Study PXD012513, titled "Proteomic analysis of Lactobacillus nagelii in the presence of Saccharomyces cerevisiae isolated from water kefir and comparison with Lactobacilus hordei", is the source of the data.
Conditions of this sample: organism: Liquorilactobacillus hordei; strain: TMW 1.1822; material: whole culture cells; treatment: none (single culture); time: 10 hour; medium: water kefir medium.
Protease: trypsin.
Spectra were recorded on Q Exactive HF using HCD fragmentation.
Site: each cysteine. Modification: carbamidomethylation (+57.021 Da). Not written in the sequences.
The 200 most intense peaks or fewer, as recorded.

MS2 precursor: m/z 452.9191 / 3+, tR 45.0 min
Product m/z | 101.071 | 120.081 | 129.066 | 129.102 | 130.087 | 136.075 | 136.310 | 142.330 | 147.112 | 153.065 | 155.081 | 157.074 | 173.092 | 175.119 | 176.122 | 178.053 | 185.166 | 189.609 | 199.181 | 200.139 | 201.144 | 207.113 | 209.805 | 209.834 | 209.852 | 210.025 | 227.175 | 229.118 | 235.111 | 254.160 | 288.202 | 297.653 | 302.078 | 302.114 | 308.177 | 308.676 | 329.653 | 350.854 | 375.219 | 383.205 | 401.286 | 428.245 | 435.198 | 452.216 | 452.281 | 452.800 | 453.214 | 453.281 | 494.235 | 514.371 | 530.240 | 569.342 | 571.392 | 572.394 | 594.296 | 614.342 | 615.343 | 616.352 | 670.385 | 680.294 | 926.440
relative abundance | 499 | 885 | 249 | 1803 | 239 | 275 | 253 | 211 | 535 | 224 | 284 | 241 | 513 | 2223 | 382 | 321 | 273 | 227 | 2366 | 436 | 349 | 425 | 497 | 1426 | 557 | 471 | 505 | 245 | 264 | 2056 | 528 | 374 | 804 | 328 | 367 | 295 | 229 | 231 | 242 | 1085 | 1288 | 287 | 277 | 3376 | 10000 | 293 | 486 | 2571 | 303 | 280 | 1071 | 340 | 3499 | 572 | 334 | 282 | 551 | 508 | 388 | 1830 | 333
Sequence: RPEM[Oxidation]QQGLILR
Confidence: 0.99
Modifications: oxidation on M4 | Theoretical neutral mass: 1355.7344 Da | Precursor error: +0.8 ppm | Bonds covered: 9 of 10 | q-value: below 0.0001 | Species: Liquorilactobacillus hordei | Measured neutral mass: 1355.735 Da
Fragment annotation: y5 (571.392), y1 (175.119), b2 (254.160), y3 (401.286), b3 (383.205), b4 (530.240), y5 iso1 (572.394), y2 (288.202), imm. Q (101.071), y1 iso1 (176.122), b5-CH4SO (594.296), y4 (514.371), b5++ (329.653)